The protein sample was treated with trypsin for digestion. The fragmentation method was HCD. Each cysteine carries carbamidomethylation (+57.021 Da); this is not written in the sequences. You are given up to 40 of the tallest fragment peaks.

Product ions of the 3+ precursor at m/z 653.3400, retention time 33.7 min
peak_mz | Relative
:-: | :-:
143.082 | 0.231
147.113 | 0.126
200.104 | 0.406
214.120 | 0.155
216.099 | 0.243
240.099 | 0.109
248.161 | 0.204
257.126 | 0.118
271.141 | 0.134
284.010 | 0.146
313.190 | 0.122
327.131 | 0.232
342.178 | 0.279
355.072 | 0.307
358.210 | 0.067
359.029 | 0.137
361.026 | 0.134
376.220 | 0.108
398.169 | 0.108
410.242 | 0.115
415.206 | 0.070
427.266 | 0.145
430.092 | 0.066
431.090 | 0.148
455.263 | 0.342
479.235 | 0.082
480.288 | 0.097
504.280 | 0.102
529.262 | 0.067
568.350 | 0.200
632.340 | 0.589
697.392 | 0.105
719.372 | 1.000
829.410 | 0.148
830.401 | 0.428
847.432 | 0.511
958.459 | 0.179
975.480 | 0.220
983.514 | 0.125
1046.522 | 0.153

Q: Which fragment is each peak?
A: 147.113 is y1 | 248.161 is y2 | 376.220 is y3 | 504.280 is y4 | 632.340 is y6 | 719.372 is y7 | 847.432 is y8 | 975.480 is y9 | 1046.522 is y10 | 143.082 is b2 | 214.120 is b3 | 342.178 is b4 | 455.263 is b5 | 568.350 is b6 | 697.392 is b7 | 983.514 is b10 | 358.210 is y3-H2O | 830.401 is y8-NH3 | 958.459 is y9-NH3 | 427.266 is a5 | 200.104 is int(AQ) | 216.099 is int(SQ) | 257.126 is int(QQ) | 271.141 is int(AAQ) | 313.190 is int(AQL)

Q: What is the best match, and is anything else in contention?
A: AAAQLLQ[+0.9840]SQAQQSGAQQTK, highly likely, 95%

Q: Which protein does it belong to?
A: Septin-11 (SEPTIN11, Q9NVA2), residues 400 to 418.